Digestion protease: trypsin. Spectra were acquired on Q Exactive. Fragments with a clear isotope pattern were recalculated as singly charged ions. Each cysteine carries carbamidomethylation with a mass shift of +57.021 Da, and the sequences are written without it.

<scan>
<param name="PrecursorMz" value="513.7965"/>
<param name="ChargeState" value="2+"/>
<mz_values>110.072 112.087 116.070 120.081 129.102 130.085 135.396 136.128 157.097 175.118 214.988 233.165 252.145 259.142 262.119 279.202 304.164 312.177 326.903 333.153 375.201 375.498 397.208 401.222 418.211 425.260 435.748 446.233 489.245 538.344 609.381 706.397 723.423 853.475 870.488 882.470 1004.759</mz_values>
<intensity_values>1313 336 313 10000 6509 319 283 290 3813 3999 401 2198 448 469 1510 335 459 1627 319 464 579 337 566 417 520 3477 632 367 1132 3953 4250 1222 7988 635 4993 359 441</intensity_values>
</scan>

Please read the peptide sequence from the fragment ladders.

The precursor at m/z 513.7965 with charge 2+ has a neutral mass of 1025.578 Da.

y series, reading in from the C-terminus, initial value water plus a proton (19.018):
y1 175.118: +156.100 = R
y2 312.177: +137.059 = H
y3 425.260: +113.083 = L/I
y4 538.344: +113.084 = L/I
y5 609.381: +71.037 = A
y6 723.423: +114.042 = N
y7 870.488: +147.065 = F
What is left from the last y ion to MH+: 156.10 = possibly R, or G + V (order not shown)

With a proton (1.007) as the starting point, the b ladder from the N-terminus reads:
b? 157.097: +156.090 = possibly R, or G + V (order not shown)
b? 304.164: +147.067 = F
b? 418.211: +114.047 = N
b? 489.245: +71.034 = A

What the steps support is {156.090}FNALLHR; they leave the rest open. L is written for L/I.

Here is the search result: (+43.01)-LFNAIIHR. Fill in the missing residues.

- (+43.01)-L: calculated 156.090, observed 156.090
Calculated mass 1025.577 Da; observed 1025.578 Da.

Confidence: 0.90
Fragment annotation: 110.072 [immonium H]; 112.087 [immonium R-17]; 120.081 [immonium F]; 129.102 [a1]; 157.097 [b1]; 175.118 [y1]; 262.119 [int FN]; 304.164 [b2]; 312.177 [y2]; 333.153 [int FNA]; 418.211 [b3]; 425.260 [y3]; 435.748 [y7^2]; 489.245 [b4]; 538.344 [y4]; 609.381 [y5]; 706.397 [y6-17]; 723.423 [y6]; 870.488 [y7]